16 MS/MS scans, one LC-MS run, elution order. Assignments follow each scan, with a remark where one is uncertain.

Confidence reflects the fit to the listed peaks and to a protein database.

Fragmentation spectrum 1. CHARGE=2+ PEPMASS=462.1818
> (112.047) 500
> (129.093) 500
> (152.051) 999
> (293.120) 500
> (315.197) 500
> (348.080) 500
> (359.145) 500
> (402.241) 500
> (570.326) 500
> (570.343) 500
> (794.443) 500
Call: none found

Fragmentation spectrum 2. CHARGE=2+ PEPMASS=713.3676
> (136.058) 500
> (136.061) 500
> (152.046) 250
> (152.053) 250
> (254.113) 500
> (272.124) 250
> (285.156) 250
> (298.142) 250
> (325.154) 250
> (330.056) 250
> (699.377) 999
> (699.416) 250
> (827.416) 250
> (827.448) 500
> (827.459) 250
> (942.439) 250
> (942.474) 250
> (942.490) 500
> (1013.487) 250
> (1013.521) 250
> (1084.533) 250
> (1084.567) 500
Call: unassigned

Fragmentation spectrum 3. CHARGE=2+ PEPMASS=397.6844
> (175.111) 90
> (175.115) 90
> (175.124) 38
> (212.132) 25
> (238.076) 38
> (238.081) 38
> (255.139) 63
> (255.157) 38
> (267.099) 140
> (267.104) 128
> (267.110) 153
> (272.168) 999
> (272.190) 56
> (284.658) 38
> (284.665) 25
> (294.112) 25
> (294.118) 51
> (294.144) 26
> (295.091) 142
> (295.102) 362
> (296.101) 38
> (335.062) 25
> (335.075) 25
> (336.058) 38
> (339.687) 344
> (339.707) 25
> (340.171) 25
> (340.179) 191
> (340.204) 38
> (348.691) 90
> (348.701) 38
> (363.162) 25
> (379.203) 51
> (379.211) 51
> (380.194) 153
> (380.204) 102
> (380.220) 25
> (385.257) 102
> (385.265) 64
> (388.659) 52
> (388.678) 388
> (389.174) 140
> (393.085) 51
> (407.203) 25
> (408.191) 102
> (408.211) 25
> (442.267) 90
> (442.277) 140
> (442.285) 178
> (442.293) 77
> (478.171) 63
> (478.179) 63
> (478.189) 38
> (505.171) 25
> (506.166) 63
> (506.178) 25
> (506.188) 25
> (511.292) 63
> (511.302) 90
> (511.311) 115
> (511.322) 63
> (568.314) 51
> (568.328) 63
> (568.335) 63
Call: QGS(+79.97)GLPR
ID confidence: 0.90
Runners-up: none in contention
Elemental formula: C29H52N11O13P; Calculated monoisotopic mass: 793.3484 Da; Matched intensity: 37%; Backbone bonds with an ion: 3 of 6
Interpreted peaks: 272.17 (y2), 388.68 (p-18^2), 389.17 (p-17^2), 442.28 (y4), 385.26 (y3), 348.69 (p-98^2), 511.30 (y5-98), 506.17 (b5-17), 393.09 (b4-17), 568.31 (y6-98), 336.06 (b3-17), 284.67 (y6-98^2), 335.08 (b3-18), 505.17 (b5-18)

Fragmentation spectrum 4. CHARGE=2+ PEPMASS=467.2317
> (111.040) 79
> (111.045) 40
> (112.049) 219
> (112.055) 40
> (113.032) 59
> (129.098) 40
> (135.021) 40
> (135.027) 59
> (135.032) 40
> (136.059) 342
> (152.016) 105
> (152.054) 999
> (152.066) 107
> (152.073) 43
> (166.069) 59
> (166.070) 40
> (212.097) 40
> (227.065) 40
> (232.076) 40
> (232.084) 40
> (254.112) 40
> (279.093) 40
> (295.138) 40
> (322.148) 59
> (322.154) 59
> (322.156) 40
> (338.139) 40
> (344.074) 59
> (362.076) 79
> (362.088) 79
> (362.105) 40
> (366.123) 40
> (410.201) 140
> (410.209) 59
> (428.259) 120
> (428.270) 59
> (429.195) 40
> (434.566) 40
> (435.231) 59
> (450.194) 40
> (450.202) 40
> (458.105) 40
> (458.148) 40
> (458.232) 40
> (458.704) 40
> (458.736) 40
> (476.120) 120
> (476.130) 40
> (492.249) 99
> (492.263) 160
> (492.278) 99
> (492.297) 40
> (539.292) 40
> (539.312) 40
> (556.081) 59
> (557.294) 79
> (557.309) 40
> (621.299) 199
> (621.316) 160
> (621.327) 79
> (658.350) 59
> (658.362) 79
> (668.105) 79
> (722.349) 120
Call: NPTEGLM(+15.99)R
ID confidence: 0.90
Runners-up: none in contention
Elemental formula: C37H64N12O14S; Calculated monoisotopic mass: 932.4386 Da; Matched intensity: 16%; Backbone bonds with an ion: 6 of 7
Interpreted peaks: 621.30 (y5), 492.26 (y4), 428.26 (y4-64), 722.35 (y6), 322.15 (y2), 410.21 (y7^2), 435.23 (y3), 658.35 (y6-64), 295.14 (b3-18)

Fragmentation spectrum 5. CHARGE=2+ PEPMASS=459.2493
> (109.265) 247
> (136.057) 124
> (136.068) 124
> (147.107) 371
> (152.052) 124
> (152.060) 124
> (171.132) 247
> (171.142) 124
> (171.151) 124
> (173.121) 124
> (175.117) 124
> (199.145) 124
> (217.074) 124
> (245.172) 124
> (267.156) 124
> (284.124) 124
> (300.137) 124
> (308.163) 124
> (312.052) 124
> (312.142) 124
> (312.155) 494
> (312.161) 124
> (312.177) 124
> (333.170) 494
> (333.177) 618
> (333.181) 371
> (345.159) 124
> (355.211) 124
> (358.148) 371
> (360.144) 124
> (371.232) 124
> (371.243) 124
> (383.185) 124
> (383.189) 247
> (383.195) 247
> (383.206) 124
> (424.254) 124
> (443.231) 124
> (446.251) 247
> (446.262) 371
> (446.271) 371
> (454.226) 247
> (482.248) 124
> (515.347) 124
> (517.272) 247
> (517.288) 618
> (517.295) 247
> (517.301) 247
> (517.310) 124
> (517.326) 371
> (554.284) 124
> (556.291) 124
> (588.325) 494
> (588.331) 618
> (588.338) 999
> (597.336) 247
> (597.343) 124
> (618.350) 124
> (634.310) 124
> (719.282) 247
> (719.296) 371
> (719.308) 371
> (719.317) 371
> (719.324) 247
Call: ESIAAIGEK
ID confidence: 0.75
Runners-up: another sequence or form, 0.25
Interpreted peaks: 588.34 (y6), 333.18 (y3), 312.16 (b3-18), 446.26 (y4), 383.20 (b4-18), 454.23 (b5-18), 517.30 (y5)

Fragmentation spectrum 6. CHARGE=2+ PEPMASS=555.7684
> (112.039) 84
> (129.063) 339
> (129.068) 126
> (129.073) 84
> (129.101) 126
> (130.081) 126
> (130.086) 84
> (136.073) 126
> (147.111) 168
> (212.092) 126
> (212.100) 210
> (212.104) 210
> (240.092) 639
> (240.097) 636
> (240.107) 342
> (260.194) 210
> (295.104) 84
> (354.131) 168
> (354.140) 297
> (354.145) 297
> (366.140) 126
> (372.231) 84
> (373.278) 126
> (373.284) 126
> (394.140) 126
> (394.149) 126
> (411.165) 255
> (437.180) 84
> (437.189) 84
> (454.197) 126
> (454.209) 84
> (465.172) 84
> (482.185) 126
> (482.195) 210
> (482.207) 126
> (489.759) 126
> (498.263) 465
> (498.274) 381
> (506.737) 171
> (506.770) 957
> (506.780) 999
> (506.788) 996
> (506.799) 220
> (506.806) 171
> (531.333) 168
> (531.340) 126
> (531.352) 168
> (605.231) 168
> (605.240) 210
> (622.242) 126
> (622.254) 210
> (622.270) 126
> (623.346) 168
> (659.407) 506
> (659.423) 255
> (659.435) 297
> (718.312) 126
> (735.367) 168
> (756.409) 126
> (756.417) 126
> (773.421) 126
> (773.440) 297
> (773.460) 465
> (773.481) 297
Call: (+42.01)-S(+79.97)QNGAGTLIK
ID confidence: 0.95
Runners-up: none in contention
Elemental formula: C43H76N13O19P; Calculated monoisotopic mass: 1109.5118 Da; Matched intensity: 29%; Backbone bonds with an ion: 6 of 9
Interpreted peaks: 506.77 (p-98^2), 240.10 (b2-98), 659.41 (y7), 773.46 (y8), 354.14 (b3-98), 411.17 (b4-98), 260.19 (y2), 482.20 (b5-98), 147.11 (y1), 531.35 (y5), 129.10 (y1-18), 373.28 (y3), 756.42 (y8-17), 130.09 (y1-17)

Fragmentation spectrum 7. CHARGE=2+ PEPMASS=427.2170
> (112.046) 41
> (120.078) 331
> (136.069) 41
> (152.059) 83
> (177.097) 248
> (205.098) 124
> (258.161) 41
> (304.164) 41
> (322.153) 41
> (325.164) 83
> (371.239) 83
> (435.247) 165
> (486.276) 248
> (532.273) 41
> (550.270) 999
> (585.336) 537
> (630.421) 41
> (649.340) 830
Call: GFYDVPR
ID confidence: 0.45
Runners-up: another sequence or form, 0.55
Interpreted peaks: 649.34 (y5), 120.08 (immonium F), 486.28 (y4), 205.10 (b2), 325.16 (y5^2), 371.24 (y3)

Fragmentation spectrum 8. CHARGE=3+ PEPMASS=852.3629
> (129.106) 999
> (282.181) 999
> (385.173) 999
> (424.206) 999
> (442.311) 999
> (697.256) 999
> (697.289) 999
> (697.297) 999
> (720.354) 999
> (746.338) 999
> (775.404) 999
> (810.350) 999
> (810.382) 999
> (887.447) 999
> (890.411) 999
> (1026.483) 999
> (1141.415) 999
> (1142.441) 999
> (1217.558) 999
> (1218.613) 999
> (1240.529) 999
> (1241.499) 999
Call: M(+15.99)RYDDLTDDVDET(+79.97)DGEM(+15.99)PVVK
ID confidence: 0.55
Runners-up: M(+15.99)RYDDLT(+79.97)DDVDETDGEM(+15.99)PVVK, 0.30; another sequence or form, 0.15
Positional isomers that this scan does not fully resolve.
Interpreted peaks for the leading candidate: 697.26 (b5), 775.40 (y7), 810.35 (b6), 890.41 (y8), 1217.56 (y11-98), 1240.53 (b10)

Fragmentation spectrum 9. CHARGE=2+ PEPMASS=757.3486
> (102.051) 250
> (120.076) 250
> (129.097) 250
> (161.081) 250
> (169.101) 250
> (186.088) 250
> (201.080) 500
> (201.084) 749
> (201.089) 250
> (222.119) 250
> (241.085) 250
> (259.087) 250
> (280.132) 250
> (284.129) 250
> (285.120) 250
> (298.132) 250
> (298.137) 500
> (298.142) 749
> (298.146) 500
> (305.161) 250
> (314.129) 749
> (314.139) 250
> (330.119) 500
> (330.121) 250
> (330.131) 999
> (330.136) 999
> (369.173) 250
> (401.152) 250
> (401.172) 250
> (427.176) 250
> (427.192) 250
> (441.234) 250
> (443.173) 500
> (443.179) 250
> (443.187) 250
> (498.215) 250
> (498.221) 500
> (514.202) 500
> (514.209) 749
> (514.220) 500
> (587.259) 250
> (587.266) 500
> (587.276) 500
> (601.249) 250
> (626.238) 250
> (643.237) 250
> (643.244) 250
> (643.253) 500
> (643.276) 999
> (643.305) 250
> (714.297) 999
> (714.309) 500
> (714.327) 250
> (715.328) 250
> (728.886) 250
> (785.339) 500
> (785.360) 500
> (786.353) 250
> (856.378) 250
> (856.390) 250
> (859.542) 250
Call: unknown

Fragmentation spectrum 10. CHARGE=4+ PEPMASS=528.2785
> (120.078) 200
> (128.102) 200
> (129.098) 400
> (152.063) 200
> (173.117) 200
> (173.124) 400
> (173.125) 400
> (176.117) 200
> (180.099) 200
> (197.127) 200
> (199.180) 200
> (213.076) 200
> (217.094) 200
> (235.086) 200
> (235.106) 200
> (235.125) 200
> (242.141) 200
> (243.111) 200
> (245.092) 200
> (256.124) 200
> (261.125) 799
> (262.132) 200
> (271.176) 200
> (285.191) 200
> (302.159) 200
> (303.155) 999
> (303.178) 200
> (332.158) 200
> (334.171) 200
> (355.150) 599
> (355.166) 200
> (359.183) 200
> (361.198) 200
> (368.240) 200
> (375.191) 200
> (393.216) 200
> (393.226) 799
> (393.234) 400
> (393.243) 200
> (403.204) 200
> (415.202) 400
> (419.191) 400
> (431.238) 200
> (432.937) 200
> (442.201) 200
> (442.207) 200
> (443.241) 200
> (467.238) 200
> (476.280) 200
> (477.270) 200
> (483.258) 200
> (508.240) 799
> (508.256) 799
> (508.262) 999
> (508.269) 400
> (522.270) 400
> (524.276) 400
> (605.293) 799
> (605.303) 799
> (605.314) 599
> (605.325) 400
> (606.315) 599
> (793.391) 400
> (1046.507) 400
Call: TVLM(+15.99)AAGLYKPAADSPDFAR
ID confidence: 0.35
Runners-up: another sequence or form, 0.65
Interpreted peaks: 303.16 (y5^2), 393.23 (y3), 508.26 (y4), 605.30 (y5), 173.13 (a2), 524.28 (b10-17^2), 793.39 (b16-17^2), 1046.51 (y10), 120.08 (immonium F), 403.20 (int. LM(+15.99)AA), 443.24 (b4-18)

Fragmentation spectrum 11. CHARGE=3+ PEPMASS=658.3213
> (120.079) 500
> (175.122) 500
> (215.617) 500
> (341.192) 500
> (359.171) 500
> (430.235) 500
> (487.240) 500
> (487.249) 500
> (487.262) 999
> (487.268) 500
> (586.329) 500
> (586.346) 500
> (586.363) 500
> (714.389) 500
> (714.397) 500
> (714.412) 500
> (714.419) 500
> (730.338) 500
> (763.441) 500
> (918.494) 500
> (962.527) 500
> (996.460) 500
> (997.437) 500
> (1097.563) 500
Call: unassigned

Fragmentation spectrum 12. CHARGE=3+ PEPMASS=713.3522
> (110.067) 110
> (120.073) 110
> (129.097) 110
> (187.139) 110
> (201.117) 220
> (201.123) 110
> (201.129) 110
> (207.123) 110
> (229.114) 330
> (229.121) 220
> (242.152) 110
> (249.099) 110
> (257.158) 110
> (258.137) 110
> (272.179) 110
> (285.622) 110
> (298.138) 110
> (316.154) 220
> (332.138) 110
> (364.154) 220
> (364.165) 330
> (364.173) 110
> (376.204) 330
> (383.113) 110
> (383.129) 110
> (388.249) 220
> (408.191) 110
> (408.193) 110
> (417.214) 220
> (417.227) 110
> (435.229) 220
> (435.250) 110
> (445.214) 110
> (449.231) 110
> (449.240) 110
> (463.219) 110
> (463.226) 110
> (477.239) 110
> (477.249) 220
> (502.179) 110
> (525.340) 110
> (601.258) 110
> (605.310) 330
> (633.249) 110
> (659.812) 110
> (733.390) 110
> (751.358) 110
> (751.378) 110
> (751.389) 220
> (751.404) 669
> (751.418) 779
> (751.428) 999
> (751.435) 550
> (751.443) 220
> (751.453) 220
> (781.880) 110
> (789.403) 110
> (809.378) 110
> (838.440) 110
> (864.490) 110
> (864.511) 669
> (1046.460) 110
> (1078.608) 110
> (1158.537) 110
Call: IDSFLTES(+79.97)SDVLPEHIQK
ID confidence: 0.30
Runners-up: IDSFLTESS(+79.97)DVLPEHIQK, 0.30; IDSFLT(+79.97)ESSDVLPEHIQK, 0.20; another sequence or form, 0.20
Positional isomers that this scan does not fully resolve.
Interpreted peaks for the leading candidate: 751.40 (y6), 376.20 (y6^2), 229.12 (b2), 316.15 (b3), 388.25 (y3), 201.12 (a2), 257.16 (y2-18), 298.14 (b3-18), 445.21 (b4-18), 449.24 (int. SFLT), 463.22 (b4), 733.39 (y6-18), 789.40 (y14-98^2), 864.49 (y7), 1078.61 (y9)

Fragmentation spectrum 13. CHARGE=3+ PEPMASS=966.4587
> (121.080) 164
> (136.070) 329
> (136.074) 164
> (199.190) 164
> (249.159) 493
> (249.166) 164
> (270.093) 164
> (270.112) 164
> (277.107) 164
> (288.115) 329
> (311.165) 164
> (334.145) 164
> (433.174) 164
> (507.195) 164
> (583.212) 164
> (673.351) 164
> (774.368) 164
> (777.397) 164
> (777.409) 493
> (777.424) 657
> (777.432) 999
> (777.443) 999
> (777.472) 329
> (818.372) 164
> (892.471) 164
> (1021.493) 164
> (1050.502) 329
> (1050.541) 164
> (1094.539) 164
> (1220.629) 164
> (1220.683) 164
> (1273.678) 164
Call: no reliable match

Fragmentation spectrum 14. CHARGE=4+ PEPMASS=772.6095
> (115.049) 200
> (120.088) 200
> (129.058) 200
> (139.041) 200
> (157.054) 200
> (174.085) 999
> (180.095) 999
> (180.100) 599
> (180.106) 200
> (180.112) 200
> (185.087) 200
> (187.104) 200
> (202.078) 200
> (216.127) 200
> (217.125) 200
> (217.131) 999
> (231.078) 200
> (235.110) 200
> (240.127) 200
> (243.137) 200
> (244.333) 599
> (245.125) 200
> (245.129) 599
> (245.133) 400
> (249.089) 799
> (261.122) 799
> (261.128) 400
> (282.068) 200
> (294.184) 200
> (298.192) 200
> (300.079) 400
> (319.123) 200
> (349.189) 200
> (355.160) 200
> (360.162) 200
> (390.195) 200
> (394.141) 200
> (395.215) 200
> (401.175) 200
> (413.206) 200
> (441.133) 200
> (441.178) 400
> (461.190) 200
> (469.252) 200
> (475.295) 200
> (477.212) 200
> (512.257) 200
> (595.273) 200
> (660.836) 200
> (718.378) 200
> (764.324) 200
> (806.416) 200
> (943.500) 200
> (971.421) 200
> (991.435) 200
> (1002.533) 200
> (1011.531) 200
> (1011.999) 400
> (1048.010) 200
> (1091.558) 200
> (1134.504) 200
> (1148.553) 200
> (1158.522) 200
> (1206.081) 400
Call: unknown

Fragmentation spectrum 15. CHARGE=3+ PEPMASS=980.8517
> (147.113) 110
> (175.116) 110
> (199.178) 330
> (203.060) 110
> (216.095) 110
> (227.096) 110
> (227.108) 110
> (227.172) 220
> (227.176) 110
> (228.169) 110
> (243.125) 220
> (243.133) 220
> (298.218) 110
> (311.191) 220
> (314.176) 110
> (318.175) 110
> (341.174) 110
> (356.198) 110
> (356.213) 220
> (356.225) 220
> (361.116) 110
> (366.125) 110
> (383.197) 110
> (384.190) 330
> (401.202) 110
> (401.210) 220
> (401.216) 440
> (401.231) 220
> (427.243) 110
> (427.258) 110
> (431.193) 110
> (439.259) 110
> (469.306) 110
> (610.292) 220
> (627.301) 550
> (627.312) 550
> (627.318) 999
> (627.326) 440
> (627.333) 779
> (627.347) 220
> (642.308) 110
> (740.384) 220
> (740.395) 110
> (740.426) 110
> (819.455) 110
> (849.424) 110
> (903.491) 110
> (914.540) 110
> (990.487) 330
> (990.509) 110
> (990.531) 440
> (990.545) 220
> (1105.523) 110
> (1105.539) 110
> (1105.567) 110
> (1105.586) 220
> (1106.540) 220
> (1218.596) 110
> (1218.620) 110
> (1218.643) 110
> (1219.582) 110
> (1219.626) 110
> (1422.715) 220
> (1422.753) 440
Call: unassigned

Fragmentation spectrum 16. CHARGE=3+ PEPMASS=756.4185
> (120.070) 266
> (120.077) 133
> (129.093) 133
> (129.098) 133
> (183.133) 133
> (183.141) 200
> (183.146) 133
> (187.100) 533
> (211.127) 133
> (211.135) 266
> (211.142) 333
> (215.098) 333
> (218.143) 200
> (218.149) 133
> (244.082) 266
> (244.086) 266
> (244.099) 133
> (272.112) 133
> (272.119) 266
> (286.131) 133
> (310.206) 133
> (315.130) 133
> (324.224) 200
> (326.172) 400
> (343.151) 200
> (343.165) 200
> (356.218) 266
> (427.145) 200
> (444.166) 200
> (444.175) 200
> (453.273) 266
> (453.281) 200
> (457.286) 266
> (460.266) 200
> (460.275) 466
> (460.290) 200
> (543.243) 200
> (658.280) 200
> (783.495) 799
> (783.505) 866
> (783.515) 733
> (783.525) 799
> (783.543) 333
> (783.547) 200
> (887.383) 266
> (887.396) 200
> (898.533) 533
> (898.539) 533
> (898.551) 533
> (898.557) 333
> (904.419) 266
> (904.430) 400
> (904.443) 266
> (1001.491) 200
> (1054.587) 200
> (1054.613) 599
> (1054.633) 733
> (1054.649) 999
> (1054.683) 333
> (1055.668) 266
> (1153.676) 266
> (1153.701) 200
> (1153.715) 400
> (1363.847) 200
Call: unidentified

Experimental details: Sample source (organism): Chlamydomonas reinhardtii. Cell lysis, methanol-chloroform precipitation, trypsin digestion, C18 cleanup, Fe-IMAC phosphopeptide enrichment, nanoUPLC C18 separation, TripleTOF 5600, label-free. Proteolytic enzyme: trypsin. Instrument of acquisition: TripleTOF 5600.